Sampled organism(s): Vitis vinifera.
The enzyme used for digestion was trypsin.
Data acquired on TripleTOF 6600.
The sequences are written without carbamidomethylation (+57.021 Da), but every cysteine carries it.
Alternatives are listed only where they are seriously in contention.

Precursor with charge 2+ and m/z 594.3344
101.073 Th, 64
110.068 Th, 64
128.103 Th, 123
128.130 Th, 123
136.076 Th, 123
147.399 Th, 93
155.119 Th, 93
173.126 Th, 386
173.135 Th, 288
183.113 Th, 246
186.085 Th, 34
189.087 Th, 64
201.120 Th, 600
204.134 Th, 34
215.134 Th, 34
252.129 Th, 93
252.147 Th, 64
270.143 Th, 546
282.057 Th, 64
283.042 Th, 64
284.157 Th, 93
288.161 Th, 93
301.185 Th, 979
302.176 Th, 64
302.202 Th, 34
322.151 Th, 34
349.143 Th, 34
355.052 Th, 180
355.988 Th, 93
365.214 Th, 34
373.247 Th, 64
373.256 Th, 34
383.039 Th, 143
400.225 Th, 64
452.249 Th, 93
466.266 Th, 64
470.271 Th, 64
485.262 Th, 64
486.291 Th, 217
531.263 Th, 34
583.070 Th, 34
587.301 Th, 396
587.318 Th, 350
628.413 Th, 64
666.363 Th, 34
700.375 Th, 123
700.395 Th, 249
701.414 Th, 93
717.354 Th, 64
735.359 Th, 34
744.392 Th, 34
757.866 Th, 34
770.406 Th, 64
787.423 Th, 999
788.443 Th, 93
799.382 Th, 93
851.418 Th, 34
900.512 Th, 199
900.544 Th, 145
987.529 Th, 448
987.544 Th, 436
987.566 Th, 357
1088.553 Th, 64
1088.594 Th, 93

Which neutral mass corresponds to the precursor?
The calculation (m/z − 1.00728) × 2 returns 1186.654 Da.

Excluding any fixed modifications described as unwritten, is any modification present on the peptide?
No modification to report.

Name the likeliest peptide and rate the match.
* VTSLSLTGQPGK, 0.99

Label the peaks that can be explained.
y8+ 787.423, y3+ 301.185, b2+ 201.120, b3-H2O+ 270.143, y10+ 987.544, a2+ 173.126, y6+ 587.318, y7+ 700.395, b2-H2O+ 183.113, y9+ 900.512, y3-NH3+ 284.157, b3+ 288.161, y11+ 1088.594, imm Q 101.073, int(TS) 189.087, int(TSL) 302.176, b5-H2O+ 470.271, y10-H2O++ 485.262, y8-NH3+ 770.406, int(GQ) 186.085, y2+ 204.134